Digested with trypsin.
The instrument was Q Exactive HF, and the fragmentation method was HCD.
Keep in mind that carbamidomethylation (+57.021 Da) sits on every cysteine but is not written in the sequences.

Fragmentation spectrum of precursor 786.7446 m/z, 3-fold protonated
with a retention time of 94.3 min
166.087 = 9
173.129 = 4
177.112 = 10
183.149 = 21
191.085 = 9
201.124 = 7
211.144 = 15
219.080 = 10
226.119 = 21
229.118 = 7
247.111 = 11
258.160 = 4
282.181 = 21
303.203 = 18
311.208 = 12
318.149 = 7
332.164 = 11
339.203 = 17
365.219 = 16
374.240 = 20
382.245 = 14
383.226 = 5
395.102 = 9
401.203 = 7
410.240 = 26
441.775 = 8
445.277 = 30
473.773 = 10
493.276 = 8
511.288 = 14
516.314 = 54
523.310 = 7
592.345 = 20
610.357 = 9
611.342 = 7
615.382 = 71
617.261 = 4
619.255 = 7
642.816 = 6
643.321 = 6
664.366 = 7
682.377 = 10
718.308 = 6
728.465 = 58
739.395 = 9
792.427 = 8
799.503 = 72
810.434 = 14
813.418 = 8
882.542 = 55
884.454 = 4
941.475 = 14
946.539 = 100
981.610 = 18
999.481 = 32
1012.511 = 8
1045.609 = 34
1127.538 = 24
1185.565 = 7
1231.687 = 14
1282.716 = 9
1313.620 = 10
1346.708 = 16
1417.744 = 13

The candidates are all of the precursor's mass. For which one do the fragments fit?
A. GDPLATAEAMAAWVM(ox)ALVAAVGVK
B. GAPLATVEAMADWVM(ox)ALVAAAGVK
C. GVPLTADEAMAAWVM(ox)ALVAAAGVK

B; GAPLATVEAMADWVM(ox)ALVAAAGVK. Matched b and y ions stand at 1 for A, 25 for B and 14 for C.

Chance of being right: 0.99
Peak annotations: {"y10+": 946.539, "y9+": 799.503, "y7+": 615.382, "y8+": 728.465, "y10-CH4SO+": 882.542, "y6+": 516.314, "y11+": 1045.609, "y5+": 445.277, "b5+": 410.240, "b12+": 1127.538, "int. APL": 282.181, "b3+": 226.119, "int. PL-CO": 183.149, "b7-H2O+": 592.345, "y4+": 374.240, "y3+": 303.203, "y11-CH4SO+": 981.610, "b4+": 339.203, "y13+": 1346.708, "int. PL": 211.144, "a5+": 382.245, "b6+": 511.288, "b9+": 810.434, "b10+": 941.475, "y12+": 1231.687, "y14+": 1417.744, "a4+": 311.208, "int. M(ox)AL": 332.164, "int. VM(ox)": 247.111, "b13+": 1313.620, "int. M(ox)A": 219.080, "y10++": 473.773, "b8+": 739.395, "y13-CH4SO+": 1282.716, "int. M(ox)A-CO": 191.085, "b7+": 610.357, "b9-H2O+": 792.427, "b6-H2O+": 493.276, "y10-CH4SO++": 441.775, "b11+": 1012.511, "int. PLATVE": 611.342, "int. TV": 201.124, "int. VE": 229.118, "y11++": 523.310, "int. VM(ox)A": 318.149, "int. ATVE": 401.203, "int. PLAT": 383.226, "int. TV-CO": 173.129}